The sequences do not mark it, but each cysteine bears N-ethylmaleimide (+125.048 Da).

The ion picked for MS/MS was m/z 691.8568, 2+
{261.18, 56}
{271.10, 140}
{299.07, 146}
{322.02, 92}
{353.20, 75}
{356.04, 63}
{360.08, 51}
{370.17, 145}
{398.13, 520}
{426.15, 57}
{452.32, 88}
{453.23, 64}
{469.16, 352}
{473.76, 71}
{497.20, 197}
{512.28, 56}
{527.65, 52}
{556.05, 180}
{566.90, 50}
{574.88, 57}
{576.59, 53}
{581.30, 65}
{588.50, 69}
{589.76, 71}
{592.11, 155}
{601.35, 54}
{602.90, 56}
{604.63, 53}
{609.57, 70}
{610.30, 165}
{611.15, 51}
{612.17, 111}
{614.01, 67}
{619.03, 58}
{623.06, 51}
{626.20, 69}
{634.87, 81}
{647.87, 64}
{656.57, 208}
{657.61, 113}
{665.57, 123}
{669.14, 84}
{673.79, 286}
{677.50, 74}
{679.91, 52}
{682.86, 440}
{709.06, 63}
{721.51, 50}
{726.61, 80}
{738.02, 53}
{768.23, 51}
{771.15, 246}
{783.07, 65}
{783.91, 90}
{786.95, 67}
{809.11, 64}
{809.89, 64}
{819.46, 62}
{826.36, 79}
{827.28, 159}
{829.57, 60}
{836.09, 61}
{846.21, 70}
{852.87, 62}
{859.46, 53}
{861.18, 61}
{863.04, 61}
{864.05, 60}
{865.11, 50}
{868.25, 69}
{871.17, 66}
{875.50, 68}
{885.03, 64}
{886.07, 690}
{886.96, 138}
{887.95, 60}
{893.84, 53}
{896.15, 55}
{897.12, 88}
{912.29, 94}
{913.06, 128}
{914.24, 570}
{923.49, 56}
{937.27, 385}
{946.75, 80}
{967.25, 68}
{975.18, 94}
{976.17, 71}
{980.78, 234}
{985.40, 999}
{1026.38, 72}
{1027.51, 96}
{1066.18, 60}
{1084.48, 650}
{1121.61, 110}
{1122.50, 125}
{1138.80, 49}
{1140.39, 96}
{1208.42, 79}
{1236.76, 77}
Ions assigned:
985.40 → y8+
1084.48 → y9+
914.24 → b10+
398.13 → b5+
682.86 → precursor-H2O++
469.16 → y3+
771.15 → y6+
497.20 → b6+
556.05 → y4+
827.28 → b9+
592.11 → y10++
299.07 → b4+
370.17 → a5+
271.10 → a4+
612.17 → b7+
322.02 → y2+
1208.42 → b12+
868.25 → y7-H2O+
ID: AGAVVVDNTSFFR
Est. probability: 99%
Alternatives: none found
Formula: C62H95N17O19
Error: +0.0 ppm
Bonds covered: 9 of 12
Precursor neutral mass: 1381.699 Da
Residues whose order the peaks leave open: A1-A3, N8-T9

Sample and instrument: The digesting enzyme was trypsin. Instrument used: Orbitrap Fusion Lumos. Fragmentation used: CID. Fragments were measured at unit resolution, so match them within 0.5 m/z.